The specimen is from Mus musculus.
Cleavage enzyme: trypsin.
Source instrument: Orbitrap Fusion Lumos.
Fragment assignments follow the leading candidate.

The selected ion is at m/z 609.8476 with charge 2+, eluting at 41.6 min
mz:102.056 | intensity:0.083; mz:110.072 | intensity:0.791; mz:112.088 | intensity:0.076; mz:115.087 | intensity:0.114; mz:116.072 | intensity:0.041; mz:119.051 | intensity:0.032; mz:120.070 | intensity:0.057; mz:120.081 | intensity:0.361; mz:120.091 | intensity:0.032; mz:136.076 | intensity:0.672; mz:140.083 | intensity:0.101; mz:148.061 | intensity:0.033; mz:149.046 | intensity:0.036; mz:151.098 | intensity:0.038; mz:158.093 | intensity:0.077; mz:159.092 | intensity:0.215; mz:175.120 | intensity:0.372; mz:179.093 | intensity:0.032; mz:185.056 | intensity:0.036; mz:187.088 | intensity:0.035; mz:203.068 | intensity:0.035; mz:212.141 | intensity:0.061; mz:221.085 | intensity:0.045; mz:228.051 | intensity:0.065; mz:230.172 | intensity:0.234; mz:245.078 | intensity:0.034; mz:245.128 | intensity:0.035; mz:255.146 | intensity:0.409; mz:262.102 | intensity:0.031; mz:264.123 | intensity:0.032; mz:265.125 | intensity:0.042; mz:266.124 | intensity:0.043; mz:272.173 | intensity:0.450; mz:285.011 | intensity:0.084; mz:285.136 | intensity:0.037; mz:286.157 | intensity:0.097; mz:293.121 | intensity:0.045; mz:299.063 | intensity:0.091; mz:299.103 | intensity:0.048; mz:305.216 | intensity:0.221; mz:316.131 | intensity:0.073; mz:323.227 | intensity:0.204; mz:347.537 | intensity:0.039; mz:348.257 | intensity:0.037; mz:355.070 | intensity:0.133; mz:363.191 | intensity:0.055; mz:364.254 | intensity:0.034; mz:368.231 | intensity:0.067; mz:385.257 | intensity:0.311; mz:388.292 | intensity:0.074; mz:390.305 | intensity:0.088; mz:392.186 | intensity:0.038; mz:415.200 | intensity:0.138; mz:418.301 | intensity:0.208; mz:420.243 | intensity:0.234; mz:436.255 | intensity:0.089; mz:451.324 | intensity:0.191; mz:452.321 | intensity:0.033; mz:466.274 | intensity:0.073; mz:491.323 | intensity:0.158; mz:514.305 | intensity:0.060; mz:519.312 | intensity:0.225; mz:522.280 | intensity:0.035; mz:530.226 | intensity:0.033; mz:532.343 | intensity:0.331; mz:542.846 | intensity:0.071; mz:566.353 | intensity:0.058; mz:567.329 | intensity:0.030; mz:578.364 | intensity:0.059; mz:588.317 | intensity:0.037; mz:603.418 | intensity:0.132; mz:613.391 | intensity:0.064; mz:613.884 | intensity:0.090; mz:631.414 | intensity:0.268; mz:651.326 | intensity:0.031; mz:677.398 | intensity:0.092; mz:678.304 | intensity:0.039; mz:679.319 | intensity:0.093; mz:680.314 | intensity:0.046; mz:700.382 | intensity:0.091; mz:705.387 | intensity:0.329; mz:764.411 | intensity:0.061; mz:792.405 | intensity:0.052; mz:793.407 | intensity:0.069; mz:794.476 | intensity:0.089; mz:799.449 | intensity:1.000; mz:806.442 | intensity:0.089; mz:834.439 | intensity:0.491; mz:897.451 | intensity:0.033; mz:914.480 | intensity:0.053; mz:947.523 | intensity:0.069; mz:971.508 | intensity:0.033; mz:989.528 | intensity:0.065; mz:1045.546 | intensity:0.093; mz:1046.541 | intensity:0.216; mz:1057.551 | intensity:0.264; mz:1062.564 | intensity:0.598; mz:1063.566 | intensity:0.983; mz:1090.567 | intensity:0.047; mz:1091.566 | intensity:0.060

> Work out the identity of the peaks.
y1 +R	175.12
y2 +P	272.17
y3 +I	385.26
y4 +E	514.31
y5 +W	700.38
y6 +V	799.45
b1 +[TMTpro]-D	420.24
b2 +V	519.31
b3 +W	705.39
b4 +E	834.44
b5 +I	947.52
y1-NH3	158.09
y2-NH3	255.15
y3-NH3	368.23
a3	677.40
a4	806.44
int(VWE)	415.20
imm E	102.06
imm R-NH3	112.09
imm W	159.09
cleaved tag	305.22

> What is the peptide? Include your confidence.
[TMTpro]-DVWEIPR (secure)

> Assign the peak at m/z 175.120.
The peak at m/z 175.120 is assigned to y1, which represents the last residue (R), charge 1+.

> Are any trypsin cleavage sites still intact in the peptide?
Zero missed sites.